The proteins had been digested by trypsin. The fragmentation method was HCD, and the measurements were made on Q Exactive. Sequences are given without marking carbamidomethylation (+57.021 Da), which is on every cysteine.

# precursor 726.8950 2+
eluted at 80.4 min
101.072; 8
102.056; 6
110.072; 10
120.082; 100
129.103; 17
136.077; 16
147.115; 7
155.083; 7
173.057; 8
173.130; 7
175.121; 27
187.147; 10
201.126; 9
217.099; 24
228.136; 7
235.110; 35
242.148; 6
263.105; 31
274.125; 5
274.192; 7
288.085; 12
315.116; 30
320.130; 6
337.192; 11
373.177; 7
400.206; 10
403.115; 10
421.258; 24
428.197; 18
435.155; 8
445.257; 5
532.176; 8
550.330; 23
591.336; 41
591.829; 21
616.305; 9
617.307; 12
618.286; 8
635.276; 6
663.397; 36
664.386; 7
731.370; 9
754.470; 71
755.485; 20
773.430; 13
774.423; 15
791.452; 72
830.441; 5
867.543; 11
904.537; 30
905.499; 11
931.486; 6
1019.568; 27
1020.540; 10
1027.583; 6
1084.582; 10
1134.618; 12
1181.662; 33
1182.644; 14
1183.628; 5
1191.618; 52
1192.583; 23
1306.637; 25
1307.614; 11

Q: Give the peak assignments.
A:
  175.121 y1
  445.257 y5
  754.470 y8
  867.543 y9
  1027.583 y10
  1181.662 y12
  591.336 y12++
  173.057 b2

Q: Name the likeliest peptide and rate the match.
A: DGVPGCLPVLAAAGR
Confidence in the match: almost certain
Alternatives: n/a

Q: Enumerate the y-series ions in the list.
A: y1, y5, y8, y9, y10 and y12.